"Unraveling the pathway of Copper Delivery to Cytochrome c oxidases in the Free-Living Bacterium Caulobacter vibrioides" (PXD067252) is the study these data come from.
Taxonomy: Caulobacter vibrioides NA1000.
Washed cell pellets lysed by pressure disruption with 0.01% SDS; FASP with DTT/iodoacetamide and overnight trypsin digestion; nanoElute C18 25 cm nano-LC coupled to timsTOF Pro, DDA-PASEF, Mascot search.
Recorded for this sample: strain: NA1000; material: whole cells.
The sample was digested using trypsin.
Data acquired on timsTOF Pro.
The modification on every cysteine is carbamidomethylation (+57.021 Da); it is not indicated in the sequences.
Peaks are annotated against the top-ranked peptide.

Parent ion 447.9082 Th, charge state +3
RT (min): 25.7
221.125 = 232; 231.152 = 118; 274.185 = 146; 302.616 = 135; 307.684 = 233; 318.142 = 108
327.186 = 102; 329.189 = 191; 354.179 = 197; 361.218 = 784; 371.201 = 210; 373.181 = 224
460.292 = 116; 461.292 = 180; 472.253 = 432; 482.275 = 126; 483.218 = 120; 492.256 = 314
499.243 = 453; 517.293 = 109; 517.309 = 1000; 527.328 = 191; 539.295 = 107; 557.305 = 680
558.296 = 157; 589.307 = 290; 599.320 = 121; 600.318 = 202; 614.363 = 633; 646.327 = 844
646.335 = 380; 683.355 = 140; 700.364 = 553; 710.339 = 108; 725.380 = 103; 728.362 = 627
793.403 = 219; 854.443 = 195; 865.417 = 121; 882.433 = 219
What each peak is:
517.309 → y5
361.218 → y3
557.305 → y10++
614.363 → y6
728.362 → b6
700.364 → a6
307.684 → y6++
882.433 → b8
854.443 → a8
274.185 → y2
599.320 → b5
865.417 → b8-NH3
460.292 → y4
710.339 → b6-H2O
725.380 → y7-H2O
Assignment: DLVRDEPGVSVR 99%
Explained intensity: 49%; Bonds covered: 7 of 11; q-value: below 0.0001; Protein: TonB-dependent outer membrane channel HutA (hutA, A0A0H3CA06); Location: 75-86; Measured neutral mass: 1340.703 Da
Probable second peptide in the scan: TFGPYGPR (2+, m/z 447.72): y4 492.256, y5 589.307, y6 646.335, y7 793.403